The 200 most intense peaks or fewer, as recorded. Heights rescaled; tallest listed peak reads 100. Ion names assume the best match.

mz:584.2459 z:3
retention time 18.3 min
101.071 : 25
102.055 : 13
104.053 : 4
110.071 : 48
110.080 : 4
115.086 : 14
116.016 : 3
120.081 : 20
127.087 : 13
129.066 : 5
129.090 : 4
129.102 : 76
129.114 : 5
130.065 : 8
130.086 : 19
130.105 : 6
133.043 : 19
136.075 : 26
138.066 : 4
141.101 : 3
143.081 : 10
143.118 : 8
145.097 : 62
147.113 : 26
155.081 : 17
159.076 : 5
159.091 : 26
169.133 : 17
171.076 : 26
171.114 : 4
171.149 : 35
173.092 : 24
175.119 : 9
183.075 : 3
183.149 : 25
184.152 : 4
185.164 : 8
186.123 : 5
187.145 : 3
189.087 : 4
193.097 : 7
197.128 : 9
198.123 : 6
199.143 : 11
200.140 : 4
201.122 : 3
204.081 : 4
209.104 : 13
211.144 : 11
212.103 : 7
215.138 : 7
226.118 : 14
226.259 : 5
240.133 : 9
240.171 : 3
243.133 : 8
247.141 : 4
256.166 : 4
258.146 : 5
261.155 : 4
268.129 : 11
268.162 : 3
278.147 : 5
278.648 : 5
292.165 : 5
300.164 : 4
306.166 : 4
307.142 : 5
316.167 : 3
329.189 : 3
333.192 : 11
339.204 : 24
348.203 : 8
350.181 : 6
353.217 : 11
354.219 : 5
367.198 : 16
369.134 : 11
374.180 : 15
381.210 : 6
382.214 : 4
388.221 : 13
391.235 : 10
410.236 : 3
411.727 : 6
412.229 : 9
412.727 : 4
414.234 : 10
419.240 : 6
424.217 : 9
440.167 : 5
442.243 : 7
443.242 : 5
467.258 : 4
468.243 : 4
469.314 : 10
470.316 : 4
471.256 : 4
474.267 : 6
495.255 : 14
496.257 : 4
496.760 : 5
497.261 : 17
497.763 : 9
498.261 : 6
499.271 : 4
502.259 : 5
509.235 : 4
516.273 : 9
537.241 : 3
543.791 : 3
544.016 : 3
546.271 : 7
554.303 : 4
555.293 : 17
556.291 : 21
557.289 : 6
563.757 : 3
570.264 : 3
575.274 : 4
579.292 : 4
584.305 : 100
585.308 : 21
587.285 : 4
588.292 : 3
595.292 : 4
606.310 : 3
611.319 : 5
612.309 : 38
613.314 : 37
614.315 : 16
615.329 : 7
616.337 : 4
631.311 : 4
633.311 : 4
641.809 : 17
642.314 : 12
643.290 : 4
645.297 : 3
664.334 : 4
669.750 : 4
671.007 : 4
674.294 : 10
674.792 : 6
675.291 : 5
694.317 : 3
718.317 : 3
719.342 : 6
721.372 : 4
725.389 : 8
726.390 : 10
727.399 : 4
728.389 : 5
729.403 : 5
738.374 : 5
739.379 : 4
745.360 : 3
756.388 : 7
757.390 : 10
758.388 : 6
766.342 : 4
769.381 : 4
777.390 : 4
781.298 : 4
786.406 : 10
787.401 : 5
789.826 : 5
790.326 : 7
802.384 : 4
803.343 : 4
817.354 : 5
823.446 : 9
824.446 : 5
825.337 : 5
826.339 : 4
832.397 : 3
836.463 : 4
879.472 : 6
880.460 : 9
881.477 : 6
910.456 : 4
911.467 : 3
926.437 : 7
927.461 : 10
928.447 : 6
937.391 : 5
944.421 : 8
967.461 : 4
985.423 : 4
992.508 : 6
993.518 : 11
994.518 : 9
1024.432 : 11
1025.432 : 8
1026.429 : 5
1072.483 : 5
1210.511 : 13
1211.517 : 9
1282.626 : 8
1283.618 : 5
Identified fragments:
* 110.071 = imm. H
* 129.102 = y1-H2O
* 130.086 = y1-NH3
* 133.043 = imm. C(cam)
* 145.097 = a2
* 147.113 = y1
* 155.081 = b2-H2O
* 159.091 = imm. W
* 173.092 = b2
* 316.167 = y2-NH3
* 333.192 = y2
* 369.134 = internal C[Carbamidomethyl]AH
* 588.292 = y4-H2O
* 606.310 = y4
* 674.294 = y10++
* 674.792 = y10++ iso1
* 675.291 = y10++ iso2
* 766.342 = y5
* 789.826 = y12++
* 790.326 = y12++ iso1
* 825.337 = y13++
* 1024.432 = y8
* 1025.432 = y8 iso1
* 1026.429 = y8 iso2
* 1210.511 = y9
* 1211.517 = y9 iso1
Ranking:
  TAC[Carbamidomethyl]AHWSGNC[Carbamidomethyl]C[Carbamidomethyl]LWK, probability 99%
Chemical formula: C74H107N23O21S3; Calculated monoisotopic mass: 1749.7174 Da; Precursor error: -0.9 ppm; Matched intensity: 23%; Bonds covered: 9 of 13; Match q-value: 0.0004; Measured neutral mass: 1749.716 Da; Order not fixed by the main ion series: C3-A4, S7-N9, C11-L12

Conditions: Peptides were generated by digestion with trypsin. Which instrument? Orbitrap Exploris 480.